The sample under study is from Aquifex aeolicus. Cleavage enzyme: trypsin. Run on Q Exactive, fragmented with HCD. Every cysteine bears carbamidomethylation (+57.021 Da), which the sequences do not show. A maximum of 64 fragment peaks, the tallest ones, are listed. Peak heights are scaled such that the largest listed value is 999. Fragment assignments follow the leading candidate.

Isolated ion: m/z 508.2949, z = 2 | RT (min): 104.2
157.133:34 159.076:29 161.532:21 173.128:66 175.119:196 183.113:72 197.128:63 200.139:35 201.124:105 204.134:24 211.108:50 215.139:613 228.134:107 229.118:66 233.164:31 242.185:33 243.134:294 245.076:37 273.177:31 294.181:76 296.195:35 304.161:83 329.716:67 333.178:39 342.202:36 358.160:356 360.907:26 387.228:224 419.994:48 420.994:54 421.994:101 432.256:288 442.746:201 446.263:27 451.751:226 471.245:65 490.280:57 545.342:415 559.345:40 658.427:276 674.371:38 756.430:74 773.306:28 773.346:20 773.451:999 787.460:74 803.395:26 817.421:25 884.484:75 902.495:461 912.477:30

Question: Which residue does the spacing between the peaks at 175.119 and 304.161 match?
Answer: The gap amounts to 129.042; the matching residue is glutamate (E) at residue mass 129.043.

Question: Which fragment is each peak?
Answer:
y1 +R	175.119
y2 +E	304.161
y3 +K	432.256
y4 +L	545.342
y4 2+	273.177
y5 +L	658.427
y5 2+	329.716
y6 +D	773.451
y6 2+	387.228
y7 +E	902.495
y7 2+	451.751
b2 +LE	243.134
b3 +D	358.160
b4 +L	471.245
y6-NH3	756.430
y7-H2O	884.484
y7-H2O 2+	442.746
a2	215.139
internal-DL-CO	201.124
internal-DL	229.118
internal-LK	242.185
internal-ED	245.076
internal-DLL	342.202

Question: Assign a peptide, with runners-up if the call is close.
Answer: LEDLLKER (0.99)

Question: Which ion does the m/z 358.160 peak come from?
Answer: m/z 358.160 is identified as b3, representing the first 3 residues (LED), charge 1+.

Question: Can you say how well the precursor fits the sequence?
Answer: Error +4.2 ppm vs. calculated m/z 508.2928.

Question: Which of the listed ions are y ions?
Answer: y1, y2, y3, y4, y5, y6 and y7.